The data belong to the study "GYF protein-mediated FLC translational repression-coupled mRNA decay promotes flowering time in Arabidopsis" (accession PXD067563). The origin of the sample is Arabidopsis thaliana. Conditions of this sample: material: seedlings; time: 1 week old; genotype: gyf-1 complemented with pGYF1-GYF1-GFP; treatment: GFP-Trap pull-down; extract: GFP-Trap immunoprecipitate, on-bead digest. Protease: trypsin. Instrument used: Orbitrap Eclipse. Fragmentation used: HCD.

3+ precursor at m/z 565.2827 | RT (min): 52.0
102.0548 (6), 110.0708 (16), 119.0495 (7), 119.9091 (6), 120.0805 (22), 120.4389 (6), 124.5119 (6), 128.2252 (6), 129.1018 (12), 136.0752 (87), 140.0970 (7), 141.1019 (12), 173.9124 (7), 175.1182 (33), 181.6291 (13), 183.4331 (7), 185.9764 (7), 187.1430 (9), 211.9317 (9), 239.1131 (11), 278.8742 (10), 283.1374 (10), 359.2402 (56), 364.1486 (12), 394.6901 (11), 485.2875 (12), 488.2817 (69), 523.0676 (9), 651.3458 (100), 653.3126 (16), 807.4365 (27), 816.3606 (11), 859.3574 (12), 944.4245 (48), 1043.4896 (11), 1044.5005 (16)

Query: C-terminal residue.
Residue: arginine (R).

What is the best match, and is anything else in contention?
LWTHDYAGVYEAIR (0.99)

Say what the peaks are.
102.05 Imm-E
110.07 Imm-H
136.08 Imm-Y
175.12 y1
239.11 int. TH
359.24 y3
364.15 int. YEA
488.28 y4
651.35 y5
653.31 b5
807.44 y7
816.36 b6
944.42 b8
1043.49 b9

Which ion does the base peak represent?
mz=651.3458; ion=y5; description=the last 5 residues (YEAIR), charge 1+